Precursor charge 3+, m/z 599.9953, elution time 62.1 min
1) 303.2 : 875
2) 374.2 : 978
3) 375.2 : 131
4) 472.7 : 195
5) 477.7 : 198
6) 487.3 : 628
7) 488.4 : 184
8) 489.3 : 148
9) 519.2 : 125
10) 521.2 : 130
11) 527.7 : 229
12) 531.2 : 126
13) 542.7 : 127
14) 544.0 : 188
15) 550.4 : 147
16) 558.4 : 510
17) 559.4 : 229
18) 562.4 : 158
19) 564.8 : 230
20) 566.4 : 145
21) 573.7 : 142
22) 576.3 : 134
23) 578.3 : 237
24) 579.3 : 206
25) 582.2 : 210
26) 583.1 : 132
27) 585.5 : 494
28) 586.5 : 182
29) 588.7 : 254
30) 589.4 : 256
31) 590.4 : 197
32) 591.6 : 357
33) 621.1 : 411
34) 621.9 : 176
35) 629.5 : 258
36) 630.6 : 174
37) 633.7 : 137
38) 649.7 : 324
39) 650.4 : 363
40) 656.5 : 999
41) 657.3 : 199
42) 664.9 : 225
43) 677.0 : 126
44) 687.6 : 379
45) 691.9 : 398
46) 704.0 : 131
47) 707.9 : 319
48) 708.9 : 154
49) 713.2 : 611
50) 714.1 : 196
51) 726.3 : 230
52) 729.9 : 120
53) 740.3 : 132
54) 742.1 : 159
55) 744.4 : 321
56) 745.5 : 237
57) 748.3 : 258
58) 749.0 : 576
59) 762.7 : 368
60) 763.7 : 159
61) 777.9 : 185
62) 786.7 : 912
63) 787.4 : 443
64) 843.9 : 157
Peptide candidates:
* ILDQEIRDADAALAGAR: very strong, 99%
Modifications: none; Formula: C75H128N24O27; Theoretical neutral mass: 1796.9381 Da; Error: +14.4 ppm; Backbone bonds with an ion: 9 of 16; Neutral mass: 1796.964 Da
Ion assignments:
y(3): 303.2
y(4): 374.2
y(4) iso1: 375.2
y(5): 487.3
y(5) iso1: 488.4
b(9)++: 527.7
y(11)++: 544.0
y(6): 558.4
y(6) iso1: 559.4
b(5)-NH3: 582.2
b(10)++: 585.5
b(11)++: 621.1
b(12)++: 656.5
y(13)++: 664.9
b(13)++: 713.2
y(8): 744.4
y(15)++: 786.7

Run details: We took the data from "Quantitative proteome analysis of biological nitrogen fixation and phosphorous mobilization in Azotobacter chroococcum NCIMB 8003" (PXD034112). Conditions of this sample: organism: Azotobacter chroococcum; strain: NCIMB 8003; material: cells. Proteolytic enzyme: trypsin. Which instrument and fragmentation? Orbitrap Fusion and CID. Fragment m/z values are accurate only to about 0.5.